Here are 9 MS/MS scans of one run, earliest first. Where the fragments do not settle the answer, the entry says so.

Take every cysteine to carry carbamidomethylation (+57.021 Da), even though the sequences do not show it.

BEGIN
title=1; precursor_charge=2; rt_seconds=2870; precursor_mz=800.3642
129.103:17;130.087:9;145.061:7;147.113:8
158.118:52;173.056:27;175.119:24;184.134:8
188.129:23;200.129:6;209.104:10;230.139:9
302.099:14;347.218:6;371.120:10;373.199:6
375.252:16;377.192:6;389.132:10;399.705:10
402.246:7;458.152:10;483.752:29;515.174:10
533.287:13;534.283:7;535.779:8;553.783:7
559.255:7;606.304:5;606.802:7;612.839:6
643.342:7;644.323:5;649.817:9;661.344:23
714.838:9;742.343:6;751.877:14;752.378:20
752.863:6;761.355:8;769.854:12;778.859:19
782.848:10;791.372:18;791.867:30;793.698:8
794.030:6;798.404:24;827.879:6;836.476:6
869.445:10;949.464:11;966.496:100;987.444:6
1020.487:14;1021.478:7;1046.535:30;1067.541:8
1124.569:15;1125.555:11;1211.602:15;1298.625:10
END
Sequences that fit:
1) (+43.01)-EESSGTPAHQMNLR (prob. 0.99)
Molecular formula: C63H102N22O25S; Taxon: Homo sapiens; Stretches of unproven order: N12-L13
Fragment annotation: y1+ (175.12); y3+ (402.25); y4+ (533.29); y5+ (661.34); y6+ (798.40); y7+ (869.45); y8+ (966.50); y8++ (483.75); y9+ (1067.54); y9++ (534.28); y10+ (1124.57); y11+ (1211.60); y11++ (606.30); y12+ (1298.63); y12++ (649.82); b1+ (173.06); b2+ (302.10); b3+ (389.13); y5-NH3+ (644.32); y8-NH3+ (949.46); y10-H2O++ (553.78); b3-H2O+ (371.12); b4-H2O+ (458.15); b5-H2O+ (515.17); a1+ (145.06); precursor-H2O++ (791.37); int. AH (209.10); y11++ M+1 (606.80); precursor-H2O++ M+1 (791.87)

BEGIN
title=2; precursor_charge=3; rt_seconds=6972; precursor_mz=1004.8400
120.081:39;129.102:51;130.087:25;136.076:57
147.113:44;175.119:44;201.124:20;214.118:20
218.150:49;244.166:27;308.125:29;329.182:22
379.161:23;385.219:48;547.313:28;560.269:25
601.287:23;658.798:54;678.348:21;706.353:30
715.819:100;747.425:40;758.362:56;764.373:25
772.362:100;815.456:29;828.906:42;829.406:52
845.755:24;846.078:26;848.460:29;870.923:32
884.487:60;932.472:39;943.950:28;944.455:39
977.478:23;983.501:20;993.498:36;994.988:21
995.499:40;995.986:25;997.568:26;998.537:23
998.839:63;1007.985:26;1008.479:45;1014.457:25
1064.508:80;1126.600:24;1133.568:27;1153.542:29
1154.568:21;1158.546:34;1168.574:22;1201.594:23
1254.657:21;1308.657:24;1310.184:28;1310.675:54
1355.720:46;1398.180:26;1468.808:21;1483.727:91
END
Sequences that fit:
1) RLDYESQTAHDNLLTEQIHSLSIEAK isolated at M+1 (prob. 0.90)
Molecular formula: C129H207N37O46; Taxon: Homo sapiens; Stretches of unproven order: R1-D3, Y4-A9, S20-L21, S22-E24
Fragment annotation: y1+ (147.11); y2+ (218.15); y5+ (547.31); y7+ (747.43); y8+ (884.49); y9+ (997.57); y11+ (1254.66); y12+ (1355.72); y13+ (1468.81); y15++ (848.46); b3+ (385.22); b9+ (1064.51); b10++ (601.29); b11++ (658.80); b12++ (715.82); b13++ (772.36); b14++ (828.91); b16++ (943.95); b17++ (1007.99); y1-H2O+ (129.10); y1-NH3+ (130.09); y2-NH3+ (201.12); y3-H2O+ (329.18); b15-NH3++ (870.92); precursor-NH3+++ (998.84); imm. Y (136.08); b14++ M+1 (829.41); b16++ M+1 (944.46); b17++ M+1 (1008.48)

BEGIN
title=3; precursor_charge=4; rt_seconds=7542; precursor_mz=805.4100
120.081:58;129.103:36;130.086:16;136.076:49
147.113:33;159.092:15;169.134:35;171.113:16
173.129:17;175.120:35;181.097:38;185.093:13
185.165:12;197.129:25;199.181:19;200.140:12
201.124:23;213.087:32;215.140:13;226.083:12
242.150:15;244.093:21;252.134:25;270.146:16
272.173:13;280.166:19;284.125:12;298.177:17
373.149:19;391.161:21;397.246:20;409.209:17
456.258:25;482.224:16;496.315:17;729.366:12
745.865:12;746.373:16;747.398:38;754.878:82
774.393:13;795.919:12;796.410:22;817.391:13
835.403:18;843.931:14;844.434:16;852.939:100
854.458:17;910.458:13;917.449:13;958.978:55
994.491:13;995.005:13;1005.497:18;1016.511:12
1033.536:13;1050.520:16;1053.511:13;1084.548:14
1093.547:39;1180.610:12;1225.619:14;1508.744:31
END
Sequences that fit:
1) ENFFPVTVVPTAPDPVPADSVQRPSDAHTK (prob. 0.90)
Molecular formula: C144H220N38O46; Taxon: Homo sapiens; Stretches of unproven order: E1-N2, F4-T7, P10-T11, P15-V16, P17-D19, S20-D26, A27-T29
Fragment annotation: y1+ (147.11); y4+ (456.26); y11+ (1225.62); y14+ (1508.74); y14++ (754.88); y16++ (852.94); y17++ (910.46); y18++ (958.98); y19++ (994.49); y21++ (1093.55); y21+++ (729.37); b2+ (244.09); b3+ (391.16); b7+ (835.40); b9+ (1033.54); y1-H2O+ (129.10); y1-NH3+ (130.09); y14-H2O++ (745.87); y16-H2O++ (843.93); y21-H2O++ (1084.55); b2-H2O+ (226.08); b3-H2O+ (373.15); b7-H2O+ (817.39); b8-NH3+ (917.45); b9-NH3+ (1016.51); int. PV-CO (169.13); int. VT-CO (173.13); int. PS (185.09); int. PV (197.13); int. VT (201.12); int. PD (213.09); int. PTA-H2O (252.13); int. PTA (270.15); int. PVT-H2O (280.17); int. APD (284.13); int. PVT (298.18); int. PVTV (397.25); int. PDPV (409.21); int. PTAPD (482.22); int. PVTVV (496.32); imm. F (120.08); y14-H2O++ M+1 (746.37); y16-H2O++ M+1 (844.43)

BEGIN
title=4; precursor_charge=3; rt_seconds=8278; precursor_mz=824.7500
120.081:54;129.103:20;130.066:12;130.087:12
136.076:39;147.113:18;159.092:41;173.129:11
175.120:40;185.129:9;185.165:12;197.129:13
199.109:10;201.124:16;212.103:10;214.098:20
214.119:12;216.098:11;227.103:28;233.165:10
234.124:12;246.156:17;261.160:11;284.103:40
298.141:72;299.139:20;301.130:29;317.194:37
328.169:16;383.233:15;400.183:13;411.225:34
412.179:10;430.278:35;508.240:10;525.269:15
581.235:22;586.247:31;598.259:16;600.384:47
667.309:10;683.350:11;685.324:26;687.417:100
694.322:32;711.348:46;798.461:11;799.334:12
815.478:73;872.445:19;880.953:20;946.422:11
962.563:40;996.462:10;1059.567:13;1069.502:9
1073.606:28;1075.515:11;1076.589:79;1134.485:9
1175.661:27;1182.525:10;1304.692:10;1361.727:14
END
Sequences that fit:
1) WNPEALPSNTGEVNFQSGIIAAR isolated at M+1 (prob. 0.90)
Molecular formula: C109H167N31O35; Taxon: Homo sapiens; Stretches of unproven order: W1-N2, P3-A5, P7-T10, N14-F15, G18-I19
Fragment annotation: y1+ (175.12); y2+ (246.16); y3+ (317.19); y4+ (430.28); y6+ (600.38); y7+ (687.42); y8+ (815.48); y10+ (1076.59); y11+ (1175.66); y12+ (1304.69); y13+ (1361.73); y17++ (880.95); b2+ (301.13); b5+ (598.26); b6+ (711.35); y10-NH3+ (1059.57); y17-NH3++ (872.45); b2-NH3+ (284.10); b5-NH3+ (581.24); b6-NH3+ (694.32); a6+ (683.35); int. AL (185.13); int. PE-CO (199.11); int. NP (212.10); int. VN (214.12); int. NT (216.10); int. PE (227.10); int. PEA (298.14); int. PSNT (400.18); int. PEAL (411.23); int. PSNTGE (586.25); imm. F (120.08); imm. W (159.09)

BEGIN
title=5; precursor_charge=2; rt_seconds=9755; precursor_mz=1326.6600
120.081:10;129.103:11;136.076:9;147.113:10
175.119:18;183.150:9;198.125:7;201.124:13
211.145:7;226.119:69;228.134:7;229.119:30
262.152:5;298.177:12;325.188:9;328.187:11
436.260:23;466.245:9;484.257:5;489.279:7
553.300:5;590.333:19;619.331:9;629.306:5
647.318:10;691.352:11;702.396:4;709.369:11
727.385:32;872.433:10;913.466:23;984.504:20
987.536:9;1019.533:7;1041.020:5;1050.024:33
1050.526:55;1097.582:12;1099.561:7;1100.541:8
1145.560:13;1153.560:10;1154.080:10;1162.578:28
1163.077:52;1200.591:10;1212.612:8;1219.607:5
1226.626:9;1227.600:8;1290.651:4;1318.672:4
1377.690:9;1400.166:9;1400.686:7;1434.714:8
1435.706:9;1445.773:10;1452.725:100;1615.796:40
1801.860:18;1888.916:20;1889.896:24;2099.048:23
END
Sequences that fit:
1) VEVPQ(+0.98)PLSWYPEELAWHTNLSR (prob. 0.80)
2) VEVPQPLSWYPEELAWHTNLSR isolated at M+1 (prob. 0.20)
Either deamidation, or the instrument picked a heavier isotope.
Taxon: Homo sapiens
Fragment annotation, taking the likeliest candidate: y1+ (175.12); y2+ (262.15); y4+ (489.28); y5+ (590.33); y6+ (727.39); y7+ (913.47); y8+ (984.50); y9+ (1097.58); y10+ (1226.63); y12+ (1452.73); y13+ (1615.80); y14+ (1801.86); y15+ (1888.92); y17+ (2099.05); y17++ (1050.02); y19++ (1163.08); y20++ (1212.61); b2+ (229.12); b3+ (328.19); b10+ (1200.59); y6-H2O+ (709.37); y12-H2O+ (1434.71); y12-NH3+ (1435.71); y17-H2O++ (1041.02); y19-H2O++ (1154.08); b9-H2O+ (1019.53); a2+ (201.12); int. PL-CO (183.15); int. PL (211.15); int. NL (228.13); int. PLS (298.18); int. HTNL (466.25); int. PLSW (484.26); int. PLSWY (647.32); imm. Y (136.08); y17++ M+1 (1050.53)

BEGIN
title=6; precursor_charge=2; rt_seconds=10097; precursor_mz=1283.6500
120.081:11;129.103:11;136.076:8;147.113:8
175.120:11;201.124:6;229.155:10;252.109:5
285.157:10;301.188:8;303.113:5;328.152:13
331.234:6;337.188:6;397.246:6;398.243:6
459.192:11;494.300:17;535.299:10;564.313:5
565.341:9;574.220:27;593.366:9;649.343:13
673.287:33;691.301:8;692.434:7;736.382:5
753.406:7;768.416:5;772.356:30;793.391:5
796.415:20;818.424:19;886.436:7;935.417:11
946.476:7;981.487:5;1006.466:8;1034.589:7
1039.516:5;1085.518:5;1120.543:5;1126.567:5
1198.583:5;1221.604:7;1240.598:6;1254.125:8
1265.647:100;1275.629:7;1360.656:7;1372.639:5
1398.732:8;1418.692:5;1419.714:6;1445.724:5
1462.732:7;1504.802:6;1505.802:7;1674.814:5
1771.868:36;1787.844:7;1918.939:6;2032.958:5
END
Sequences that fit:
1) (+42.01)-QLLHNFPPDQLTSSGAPFWSGPK (prob. 0.90)
Molecular formula: C119H172N30O34; Taxon: Homo sapiens; Stretches of unproven order: Q1-L3, P8-D9, Q10-L11, G15-A16, P17-S20, G21-P22
Fragment annotation: y1+ (147.11); y3+ (301.19); y7+ (818.42); y9+ (946.48); y11+ (1120.54); y12+ (1221.60); y14+ (1462.73); y16+ (1674.81); y17+ (1771.87); y17++ (886.44); y18+ (1918.94); y19+ (2032.96); y20++ (1085.52); b3+ (397.25); y1-H2O+ (129.10); y14-NH3+ (1445.72); imm. F (120.08)

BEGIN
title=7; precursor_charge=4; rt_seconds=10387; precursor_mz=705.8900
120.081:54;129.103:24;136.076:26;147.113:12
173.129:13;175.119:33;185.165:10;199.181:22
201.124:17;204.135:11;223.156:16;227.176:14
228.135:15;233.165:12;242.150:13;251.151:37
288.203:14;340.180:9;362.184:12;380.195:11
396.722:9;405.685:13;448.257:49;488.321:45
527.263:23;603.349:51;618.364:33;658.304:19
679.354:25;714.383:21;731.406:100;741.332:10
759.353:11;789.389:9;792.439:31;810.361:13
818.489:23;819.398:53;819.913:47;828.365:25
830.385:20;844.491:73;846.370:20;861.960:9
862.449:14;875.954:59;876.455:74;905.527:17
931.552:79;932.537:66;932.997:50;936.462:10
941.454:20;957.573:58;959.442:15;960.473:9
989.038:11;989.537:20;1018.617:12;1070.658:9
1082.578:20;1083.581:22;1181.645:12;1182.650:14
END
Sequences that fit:
1) HLEFMTSIPERPAQLLLLQDSLLR (prob. 0.99)
Molecular formula: C127H210N34O36S; Taxon: Homo sapiens; Stretches of unproven order: H1-L2, S7-I8, P9-L15, S21-L22
Fragment annotation: y1+ (175.12); y2+ (288.20); y4+ (488.32); y5+ (603.35); y6+ (731.41); y7+ (844.49); y8+ (957.57); y9+ (1070.66); y16++ (931.55); b2+ (251.15); b3+ (380.20); b4+ (527.26); b5+ (658.30); b6+ (759.35); b15++ (875.95); b17++ (989.04); y6-NH3+ (714.38); b3-H2O+ (362.18); b7-H2O+ (828.37); b8-H2O+ (941.45); a2+ (223.16); int. SI-CO (173.13); int. LL-CO (199.18); int. SI (201.12); int. LL (227.18); int. QL (242.15); int. PERPAQ (679.35); imm. F (120.08); b15++ M+1 (876.46); b17++ M+1 (989.54)

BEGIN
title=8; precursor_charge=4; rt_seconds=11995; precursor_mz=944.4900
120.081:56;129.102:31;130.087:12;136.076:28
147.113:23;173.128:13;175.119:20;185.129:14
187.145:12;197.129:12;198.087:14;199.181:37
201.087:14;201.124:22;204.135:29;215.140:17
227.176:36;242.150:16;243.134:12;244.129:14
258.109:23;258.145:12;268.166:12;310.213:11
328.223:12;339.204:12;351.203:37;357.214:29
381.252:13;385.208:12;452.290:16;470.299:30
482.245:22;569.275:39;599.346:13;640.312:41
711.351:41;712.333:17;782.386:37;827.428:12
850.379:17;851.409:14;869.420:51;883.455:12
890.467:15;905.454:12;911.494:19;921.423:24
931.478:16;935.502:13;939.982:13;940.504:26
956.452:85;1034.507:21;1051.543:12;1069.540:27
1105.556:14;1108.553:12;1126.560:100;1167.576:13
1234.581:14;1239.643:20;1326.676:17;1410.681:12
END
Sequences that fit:
1) ILTAALEFVPAHGWTAEAIAEGAQSLGLSSAAASMFGK isolated at M+1 (prob. 0.90)
Molecular formula: C170H265N43O52S; Taxon: Homo sapiens; Stretches of unproven order: L6-Q24
Fragment annotation: y1+ (147.11); y2+ (204.14); y3+ (351.20); y4+ (482.25); y5+ (569.28); y6+ (640.31); y7+ (711.35); y8+ (782.39); y9+ (869.42); y10+ (956.45); y11+ (1069.54); y12+ (1126.56); y13+ (1239.64); y14+ (1326.68); b2+ (227.18); b3+ (328.22); b5+ (470.30); y1-H2O+ (129.10); y1-NH3+ (130.09); y9-H2O+ (851.41); y12-H2O+ (1108.55); b3-H2O+ (310.21); b4-H2O+ (381.25); b5-H2O+ (452.29); a2+ (199.18); int. SL-CO (173.13); int. AL (185.13); int. LT-CO (187.15); int. VP (197.13); int. AE (201.09); int. SL (201.12); int. LT (215.14); int. LE (243.13); int. TAA (244.13); int. AEG (258.11); int. SLG (258.15); int. VPA (268.17); int. LTAA (357.21); int. AALE (385.21); imm. F (120.08)

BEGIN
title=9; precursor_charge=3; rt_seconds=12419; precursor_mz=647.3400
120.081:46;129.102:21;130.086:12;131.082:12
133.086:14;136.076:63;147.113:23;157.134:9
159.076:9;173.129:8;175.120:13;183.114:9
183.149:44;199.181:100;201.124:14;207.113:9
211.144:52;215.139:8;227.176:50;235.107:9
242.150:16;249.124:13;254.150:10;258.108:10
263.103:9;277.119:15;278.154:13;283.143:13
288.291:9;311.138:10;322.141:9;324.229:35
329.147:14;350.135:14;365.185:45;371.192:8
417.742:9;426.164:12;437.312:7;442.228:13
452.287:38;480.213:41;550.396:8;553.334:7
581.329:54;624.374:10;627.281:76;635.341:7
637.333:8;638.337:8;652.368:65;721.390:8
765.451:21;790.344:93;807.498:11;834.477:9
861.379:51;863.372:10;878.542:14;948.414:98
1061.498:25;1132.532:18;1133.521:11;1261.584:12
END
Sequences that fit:
1) LLPLLQEALSAYFDSMK isolated at M+1 (prob. 0.60)
2) LLPLLQ(+0.98)EALSAYFDSMK (prob. 0.30)
Either deamidation, or the instrument picked a heavier isotope.
Taxon: Homo sapiens
Fragment annotation, taking the likeliest candidate: y1+ (147.11); y2+ (278.15); y3+ (365.19); y4+ (480.21); y5+ (627.28); y6+ (790.34); y7+ (861.38); y8+ (948.41); y9+ (1061.50); y10+ (1132.53); y11+ (1261.58); b2+ (227.18); b3+ (324.23); b4+ (437.31); b5+ (550.40); b7+ (807.50); b8+ (878.54); y1-H2O+ (129.10); y1-NH3+ (130.09); a2+ (199.18); int. SA-CO (131.08); int. SA (159.08); int. LS-CO (173.13); int. LS-H2O (183.11); int. LP-CO (183.15); int. LS (201.12); int. AY-CO (207.11); int. LP (211.14); int. AY (235.11); int. LQ (242.15); int. QE (258.11); int. FD (263.10); int. YF-CO (283.14); int. YF (311.14); int. SAY (322.14); int. QEA (329.15); int. FDS (350.14); int. LQE (371.19); int. YFD (426.16); int. LQEA (442.23); int. PLLQ (452.29); int. PLLQE (581.33); int. PLLQEA (652.37); imm. F (120.08); imm. Y (136.08)

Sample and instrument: Sampled organism(s): Homo sapiens. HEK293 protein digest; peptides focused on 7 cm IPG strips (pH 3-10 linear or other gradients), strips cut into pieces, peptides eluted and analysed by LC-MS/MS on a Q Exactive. Conditions of this sample: run type: fraction series; strain: HEK293; material: cells; dose: 250 µg peptide; fraction: 03. Proteolytic enzyme: trypsin. Fragmented by HCD.